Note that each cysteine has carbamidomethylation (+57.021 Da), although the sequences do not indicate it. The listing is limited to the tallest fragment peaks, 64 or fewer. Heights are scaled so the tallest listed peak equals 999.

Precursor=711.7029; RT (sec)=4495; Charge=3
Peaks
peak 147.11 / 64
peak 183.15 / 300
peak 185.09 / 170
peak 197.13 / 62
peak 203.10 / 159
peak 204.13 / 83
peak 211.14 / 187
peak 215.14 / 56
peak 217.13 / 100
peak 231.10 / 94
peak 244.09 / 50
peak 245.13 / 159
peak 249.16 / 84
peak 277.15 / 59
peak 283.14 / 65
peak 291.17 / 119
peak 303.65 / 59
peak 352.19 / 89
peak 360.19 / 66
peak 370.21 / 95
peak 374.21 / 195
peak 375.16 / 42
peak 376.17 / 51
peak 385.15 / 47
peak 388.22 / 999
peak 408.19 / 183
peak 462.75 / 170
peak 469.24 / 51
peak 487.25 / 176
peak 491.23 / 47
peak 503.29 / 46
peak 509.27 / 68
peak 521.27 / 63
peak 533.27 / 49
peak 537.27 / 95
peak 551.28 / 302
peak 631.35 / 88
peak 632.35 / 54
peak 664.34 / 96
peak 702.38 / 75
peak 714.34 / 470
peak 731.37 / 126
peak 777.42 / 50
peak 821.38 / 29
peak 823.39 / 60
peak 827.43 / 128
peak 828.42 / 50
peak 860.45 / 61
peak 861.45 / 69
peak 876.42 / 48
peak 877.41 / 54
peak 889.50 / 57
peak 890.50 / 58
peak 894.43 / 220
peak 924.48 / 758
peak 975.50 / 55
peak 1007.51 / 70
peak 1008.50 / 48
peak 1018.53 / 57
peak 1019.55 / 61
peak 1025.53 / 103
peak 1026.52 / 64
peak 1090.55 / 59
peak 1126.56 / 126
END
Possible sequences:
* TEKQPFYITTPIYYPSGK (0.99)
Mass error: +1.8 ppm | Bonds covered: 14 of 17 | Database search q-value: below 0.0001 | Species: Streptococcus mutans | Precursor neutral mass: 2132.087 Da
Assignments: y1 (147.11), int(PI-28) (183.15), int(PS) (185.09), int(IT-18) (197.13), a2 (203.10), y2 (204.13), int(PI) (211.14), int(IT) (215.14), int(PF-28) (217.13), b2 (231.10), int(PF) (245.13), int(YI-28) (249.16), int(YI) (277.15), y3 (291.17), y4-18 (370.21), int(PIY) (374.21), y4 (388.22), int(PFY) (408.19), y8(2+) (462.75), b4-18 (469.24), b4 (487.25), int(PFYI) (521.27), y5-18 (533.27), int(PIYY) (537.27), y5 (551.28), y6 (714.34), b6 (731.37), y7 (827.43), b7-18 (876.42), b7-17 (877.41), b7 (894.43), y8 (924.48), b8 (1007.51), y9-17 (1008.50), y9 (1025.53), b9-18 (1090.55)

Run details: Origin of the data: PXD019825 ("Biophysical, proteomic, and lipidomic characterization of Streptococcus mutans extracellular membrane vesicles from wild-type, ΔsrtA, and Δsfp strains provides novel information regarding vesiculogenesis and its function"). Organism: Streptococcus mutans serotype C. Peptides were produced with trypsin as the protease. The instrument was Q Exactive HF.